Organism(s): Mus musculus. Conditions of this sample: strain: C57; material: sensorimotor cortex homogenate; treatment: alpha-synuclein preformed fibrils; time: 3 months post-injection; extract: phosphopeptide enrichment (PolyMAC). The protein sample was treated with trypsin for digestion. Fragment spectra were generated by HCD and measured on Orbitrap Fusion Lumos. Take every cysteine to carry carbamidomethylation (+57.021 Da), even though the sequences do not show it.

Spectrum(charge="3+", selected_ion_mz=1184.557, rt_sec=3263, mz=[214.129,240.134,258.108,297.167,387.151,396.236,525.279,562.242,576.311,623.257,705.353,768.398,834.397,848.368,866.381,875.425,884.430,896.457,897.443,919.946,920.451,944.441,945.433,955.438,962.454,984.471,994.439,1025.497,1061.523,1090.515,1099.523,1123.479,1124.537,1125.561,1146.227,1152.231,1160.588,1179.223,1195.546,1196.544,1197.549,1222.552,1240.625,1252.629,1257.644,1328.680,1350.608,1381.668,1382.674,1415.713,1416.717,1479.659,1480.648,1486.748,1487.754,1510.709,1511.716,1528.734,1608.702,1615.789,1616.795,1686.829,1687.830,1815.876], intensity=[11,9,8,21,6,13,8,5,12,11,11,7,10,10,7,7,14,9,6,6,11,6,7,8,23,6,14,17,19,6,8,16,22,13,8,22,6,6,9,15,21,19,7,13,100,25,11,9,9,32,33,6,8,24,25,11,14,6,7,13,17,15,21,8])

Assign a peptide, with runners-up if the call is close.
RGT(+79.97)VEGSVQEVQEEKEAEASAPVVQEESSINR
Probability: 0.99
Close rivals: none

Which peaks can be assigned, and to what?
m/z 214.129: b2
m/z 258.108: QE internal
m/z 297.167: b3-H3PO4
m/z 387.151: QEE internal
m/z 396.236: b4-H3PO4
m/z 525.279: b5-H3PO4
m/z 562.242: b10²⁺
m/z 576.311: y5
m/z 623.257: b5
m/z 705.353: y6
m/z 768.398: b8-H3PO4
m/z 834.397: y7
m/z 848.368: b8-H2O
m/z 866.381: b8
m/z 884.430: b16-H3PO4²⁺
m/z 896.457: b9-H3PO4
m/z 919.946: b17-H3PO4²⁺
m/z 920.451: b17-H3PO4²⁺ iso1
m/z 944.441: y8-H2O
m/z 945.433: y8-NH3
m/z 962.454: y8
m/z 984.471: b18-H3PO4²⁺
m/z 994.439: b9
m/z 1025.497: b10-H3PO4
m/z 1061.523: y9
m/z 1123.479: b10
m/z 1160.588: y10
m/z 1196.544: b22²⁺
m/z 1222.552: b11
m/z 1240.625: y11-NH3
m/z 1252.629: b12-H3PO4
m/z 1257.644: y11
m/z 1328.680: y12
m/z 1350.608: b12
m/z 1381.668: b13-H3PO4
m/z 1382.674: b13-H3PO4 iso1
m/z 1415.713: y13
m/z 1416.717: y13 iso1
m/z 1479.659: b13
m/z 1486.748: y14
m/z 1487.754: y14 iso1
m/z 1510.709: b14-H3PO4
m/z 1511.716: b14-H3PO4 iso1
m/z 1608.702: b14
m/z 1615.789: y15
m/z 1616.795: y15 iso1
m/z 1686.829: y16
m/z 1687.830: y16 iso1
m/z 1815.876: y17

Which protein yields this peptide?
PHD finger protein 24 (Phf24, Q80TL4), residues 45 to 76.

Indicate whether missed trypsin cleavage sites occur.
Yes; the enzyme missed 2, after R1 and K15.